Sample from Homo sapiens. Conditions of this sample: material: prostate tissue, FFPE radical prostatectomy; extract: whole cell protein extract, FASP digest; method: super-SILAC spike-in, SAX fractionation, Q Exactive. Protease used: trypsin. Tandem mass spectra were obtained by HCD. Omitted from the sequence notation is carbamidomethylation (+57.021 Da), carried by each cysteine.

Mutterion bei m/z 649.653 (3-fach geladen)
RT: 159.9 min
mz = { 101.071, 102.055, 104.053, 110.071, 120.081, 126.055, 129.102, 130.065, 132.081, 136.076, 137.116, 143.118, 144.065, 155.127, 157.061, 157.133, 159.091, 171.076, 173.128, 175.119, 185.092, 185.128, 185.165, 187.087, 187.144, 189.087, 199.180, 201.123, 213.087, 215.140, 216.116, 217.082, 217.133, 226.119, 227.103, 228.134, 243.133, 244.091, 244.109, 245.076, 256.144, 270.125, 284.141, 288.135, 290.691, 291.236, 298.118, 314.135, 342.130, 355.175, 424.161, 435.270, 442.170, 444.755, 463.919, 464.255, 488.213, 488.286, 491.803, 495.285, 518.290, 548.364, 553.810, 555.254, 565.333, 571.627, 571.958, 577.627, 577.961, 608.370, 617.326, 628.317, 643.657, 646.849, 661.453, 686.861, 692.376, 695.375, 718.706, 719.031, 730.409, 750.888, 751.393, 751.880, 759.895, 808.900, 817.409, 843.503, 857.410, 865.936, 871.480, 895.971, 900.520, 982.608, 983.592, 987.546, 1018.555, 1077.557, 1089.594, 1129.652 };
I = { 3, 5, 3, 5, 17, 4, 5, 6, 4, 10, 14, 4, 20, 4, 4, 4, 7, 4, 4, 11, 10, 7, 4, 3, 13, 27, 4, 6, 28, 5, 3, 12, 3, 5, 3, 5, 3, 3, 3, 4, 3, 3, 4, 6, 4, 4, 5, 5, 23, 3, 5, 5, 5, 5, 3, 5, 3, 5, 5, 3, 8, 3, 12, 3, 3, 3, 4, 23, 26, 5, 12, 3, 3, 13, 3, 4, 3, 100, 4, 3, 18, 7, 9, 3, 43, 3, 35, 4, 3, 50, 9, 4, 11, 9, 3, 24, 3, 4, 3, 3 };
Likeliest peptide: DTPDEPWAFPAREFLR
Chance of being right: 99%
Elemental formula: C90H127N23O26
Species: Homo sapiens
Marked peaks:
Imm-E 102.055
Imm-F 120.081
Imm-W 159.091
y1+ 175.119
int. PD-CO 185.092
a2+ 189.087
int. PD 213.087
b2+ 217.082
int. EP 227.103
int. DE 245.076
int. PW-CO 256.144
int. PW 284.141
b3+ 314.135
int. PDE 342.130
int. PWA 355.175
y3+ 435.270
y7++ 444.755
y8++ 518.290
y9++ 553.810
y14+++ 577.627
y14+++ isotope 577.961
y10++ 646.849
y11-NH3++ 686.861
y11++ 695.375
y12-H2O++ 750.888
y12-H2O++ isotope 751.393
y12++ 759.895
y13-NH3++ 808.900
y13++ 817.409
y14++ 865.936
y7-NH3+ 871.480
y8-NH3+ 1018.555